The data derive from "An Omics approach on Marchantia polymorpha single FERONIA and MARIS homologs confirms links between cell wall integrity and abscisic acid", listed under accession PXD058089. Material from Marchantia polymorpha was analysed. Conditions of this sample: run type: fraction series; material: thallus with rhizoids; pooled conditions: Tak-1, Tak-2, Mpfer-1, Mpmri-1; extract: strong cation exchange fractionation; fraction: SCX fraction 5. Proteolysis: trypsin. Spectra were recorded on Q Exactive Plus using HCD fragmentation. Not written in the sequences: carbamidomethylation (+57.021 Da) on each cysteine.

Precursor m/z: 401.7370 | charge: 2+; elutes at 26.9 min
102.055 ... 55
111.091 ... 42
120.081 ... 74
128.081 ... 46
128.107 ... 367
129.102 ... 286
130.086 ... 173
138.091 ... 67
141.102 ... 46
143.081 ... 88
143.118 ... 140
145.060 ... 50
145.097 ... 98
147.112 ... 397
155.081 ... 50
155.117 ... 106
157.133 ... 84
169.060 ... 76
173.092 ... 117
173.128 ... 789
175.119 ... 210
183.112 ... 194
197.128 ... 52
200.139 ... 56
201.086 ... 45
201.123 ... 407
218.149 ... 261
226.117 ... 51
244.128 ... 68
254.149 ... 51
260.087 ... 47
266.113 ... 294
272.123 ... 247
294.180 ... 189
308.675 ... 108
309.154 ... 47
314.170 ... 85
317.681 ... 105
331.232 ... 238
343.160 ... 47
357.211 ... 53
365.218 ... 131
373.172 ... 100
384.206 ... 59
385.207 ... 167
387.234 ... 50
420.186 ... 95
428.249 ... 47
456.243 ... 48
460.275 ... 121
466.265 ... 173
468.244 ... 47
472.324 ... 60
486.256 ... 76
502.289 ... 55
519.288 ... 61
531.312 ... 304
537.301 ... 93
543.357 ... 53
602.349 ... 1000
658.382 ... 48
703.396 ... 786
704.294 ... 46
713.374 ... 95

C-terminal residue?
Lysine (K)

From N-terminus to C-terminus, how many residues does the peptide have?
The peptide is 8 residues long.

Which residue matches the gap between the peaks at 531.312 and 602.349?
Observed difference: 71.037. Matching residue: alanine (A). Residue mass: 71.037.

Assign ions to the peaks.
147.112 [y1 +K], 218.149 [y2 +A], 331.232 [y3 +L], 460.275 [y4 +E], 531.312 [y5 +A], 602.349 [y6 +A], 703.396 [y7 +T], 201.123 [b2 +VT], 129.102 [y1-H2O], 130.086 [y1-NH3], 200.139 [y2-H2O], 183.112 [b2-H2O], 254.149 [b3-H2O], 173.128 [a2], 143.081 [AA internal], 145.097 [TA-CO internal], 155.081 [TA-H2O internal], 173.092 [TA internal], 201.086 [AE internal], 226.117 [TAA-H2O internal], 244.128 [TAA internal], 272.123 [AAE internal], 314.170 [AEL internal], 373.172 [TAAE internal], 385.207 [AAEL internal], 102.055 [E immonium]

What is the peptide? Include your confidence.
VTAAELAK
ID confidence: confident

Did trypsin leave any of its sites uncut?
Missed cleavages: none.

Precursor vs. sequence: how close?
The error is -0.2 ppm relative to the theoretical m/z of 401.7371.